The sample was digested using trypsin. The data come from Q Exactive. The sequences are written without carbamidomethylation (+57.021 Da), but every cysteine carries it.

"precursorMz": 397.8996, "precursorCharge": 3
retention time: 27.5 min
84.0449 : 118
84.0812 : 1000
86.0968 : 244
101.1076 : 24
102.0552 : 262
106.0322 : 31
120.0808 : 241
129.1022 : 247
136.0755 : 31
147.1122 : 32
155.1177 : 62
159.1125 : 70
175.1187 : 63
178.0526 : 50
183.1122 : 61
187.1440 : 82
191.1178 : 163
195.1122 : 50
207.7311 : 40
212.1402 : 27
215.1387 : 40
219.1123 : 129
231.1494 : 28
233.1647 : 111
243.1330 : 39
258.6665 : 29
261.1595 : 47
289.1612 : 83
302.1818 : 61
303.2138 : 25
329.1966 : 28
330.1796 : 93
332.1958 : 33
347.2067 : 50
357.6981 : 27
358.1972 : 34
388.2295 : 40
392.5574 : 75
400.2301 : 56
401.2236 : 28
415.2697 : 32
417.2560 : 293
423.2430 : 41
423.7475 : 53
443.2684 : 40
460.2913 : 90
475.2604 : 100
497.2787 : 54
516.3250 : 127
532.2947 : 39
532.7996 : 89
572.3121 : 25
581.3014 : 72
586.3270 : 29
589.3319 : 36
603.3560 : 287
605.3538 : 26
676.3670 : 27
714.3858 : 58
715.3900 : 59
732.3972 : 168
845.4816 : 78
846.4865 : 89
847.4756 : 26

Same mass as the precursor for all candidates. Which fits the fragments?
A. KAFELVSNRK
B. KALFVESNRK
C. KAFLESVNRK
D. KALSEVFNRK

It is C, KAFLESVNRK.

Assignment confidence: very strong
Peak identities:
84.0449 → E-18 immonium
84.0812 → K-17 immonium
86.0968 → L/I immonium
101.1076 → a(1)
102.0552 → E immonium
120.0808 → F immonium
129.1022 → y(1)-18
147.1122 → y(1)
183.1122 → b(2)-17
258.6665 → y(4)^2+
302.1818 → y(5)^2+
303.2138 → y(2)
329.1966 → b(3)-18
330.1796 → b(3)-17
332.1958 → internal AFL
347.2067 → b(3)
357.6981 → y(6)-18^2+
400.2301 → y(3)-17
417.2560 → y(3)
423.2430 → y(7)^2+
443.2684 → b(4)-17
460.2913 → b(4)
516.3250 → y(4)
532.2947 → y(9)^2+
572.3121 → b(5)-17
586.3270 → y(5)-17
589.3319 → b(5)
603.3560 → y(5)
676.3670 → b(6)
714.3858 → y(6)-18
732.3972 → y(6)
845.4816 → y(7)